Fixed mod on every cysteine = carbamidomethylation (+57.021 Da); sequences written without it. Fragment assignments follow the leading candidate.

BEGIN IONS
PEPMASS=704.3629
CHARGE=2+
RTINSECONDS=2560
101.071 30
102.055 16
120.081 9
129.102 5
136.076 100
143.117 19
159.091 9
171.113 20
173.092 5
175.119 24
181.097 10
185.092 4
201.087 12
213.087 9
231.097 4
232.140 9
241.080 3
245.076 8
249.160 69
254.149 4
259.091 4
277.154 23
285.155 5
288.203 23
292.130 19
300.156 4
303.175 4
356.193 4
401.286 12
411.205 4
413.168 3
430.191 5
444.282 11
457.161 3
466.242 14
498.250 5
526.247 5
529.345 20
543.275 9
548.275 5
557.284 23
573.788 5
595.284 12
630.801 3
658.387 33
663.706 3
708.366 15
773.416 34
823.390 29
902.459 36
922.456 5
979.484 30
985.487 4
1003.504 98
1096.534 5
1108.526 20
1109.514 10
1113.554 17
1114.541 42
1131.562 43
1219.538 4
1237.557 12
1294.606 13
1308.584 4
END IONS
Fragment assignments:
| m/z | ion |
|---|---|
| 175.12 | y(1) +R |
| 288.20 | y(2) +L |
| 401.29 | y(3) +I |
| 529.35 | y(4) +Q |
| 658.39 | y(5) +E |
| 773.42 | y(6) +D |
| 902.46 | y(7) +E |
| 1003.50 | y(8) +T |
| 1131.56 | y(9) +Q |
| 277.15 | b(2) +IY |
| 985.49 | y(8)-H2O |
| 1113.55 | y(9)-H2O |
| 1114.54 | y(9)-NH3 |
| 557.28 | y(9)-H2O^2+ |
| 249.16 | a(2) |
| 213.09 | internal TE-H2O |
| 231.10 | internal TE |
| 245.08 | internal ED |
| 292.13 | internal YQ |
| 101.07 | imm Q |
| 102.06 | imm E |
| 136.08 | imm Y |
Proposed peptides:
1. IYQTEDEQILR	0.90
Modifications: none
Chemical formula: C61H98N16O22
Explained intensity: 65%
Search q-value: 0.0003
Source protein: Phosphoribosylaminoimidazole-succinocarboxamide synthase (purC, A0AAP7N5Q5)
Protein positions: 17-27
Observed mass: 1406.711 Da
Order not fixed by the main ion series: I1-Y2

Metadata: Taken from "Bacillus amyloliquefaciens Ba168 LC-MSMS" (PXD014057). Sample organism: Bacillus amyloliquefaciens. Culture supernatant proteins precipitated with ammonium sulfate, FASP digestion with trypsin, C18 desalting; nanoLC-MS/MS on C18 (60 min gradient) with Q Exactive, positive mode, data-dependent top10 HCD. Experimental condition: strain: Ba168 (CGMCC 6462); material: culture supernatant proteins; medium: inorganic nitrogen medium (glucose, ammonium sulfate); time: 72 h; extract: ammonium sulfate precipitate, tryptic digest. The proteins underwent trypsin digestion. MS used: Q Exactive.